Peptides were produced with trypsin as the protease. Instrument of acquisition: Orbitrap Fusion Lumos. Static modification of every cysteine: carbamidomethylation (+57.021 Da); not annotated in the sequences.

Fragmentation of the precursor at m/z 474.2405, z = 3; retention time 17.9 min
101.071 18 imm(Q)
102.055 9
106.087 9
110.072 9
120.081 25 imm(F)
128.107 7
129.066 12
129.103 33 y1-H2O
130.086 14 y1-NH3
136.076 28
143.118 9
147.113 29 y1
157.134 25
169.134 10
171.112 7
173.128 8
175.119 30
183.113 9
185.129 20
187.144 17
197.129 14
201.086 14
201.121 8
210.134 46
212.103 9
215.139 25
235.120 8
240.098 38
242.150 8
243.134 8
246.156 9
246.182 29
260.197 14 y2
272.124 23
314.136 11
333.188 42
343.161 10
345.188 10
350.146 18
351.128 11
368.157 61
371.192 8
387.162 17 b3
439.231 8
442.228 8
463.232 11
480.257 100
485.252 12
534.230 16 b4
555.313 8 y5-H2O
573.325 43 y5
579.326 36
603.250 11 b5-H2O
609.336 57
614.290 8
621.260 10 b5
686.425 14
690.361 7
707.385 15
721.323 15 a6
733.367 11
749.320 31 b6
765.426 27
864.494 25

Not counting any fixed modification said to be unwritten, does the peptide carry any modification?
No reportable modification.

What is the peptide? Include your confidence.
RDDFSQVPDTLK, very strong

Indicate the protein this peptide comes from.
YcgL domain-containing protein VC_1957 (VC_1957, Q9KQP1), residues 21 to 32.

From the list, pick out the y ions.
y1, y2 and y5.

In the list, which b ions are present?
b3, b4, b5 and b6.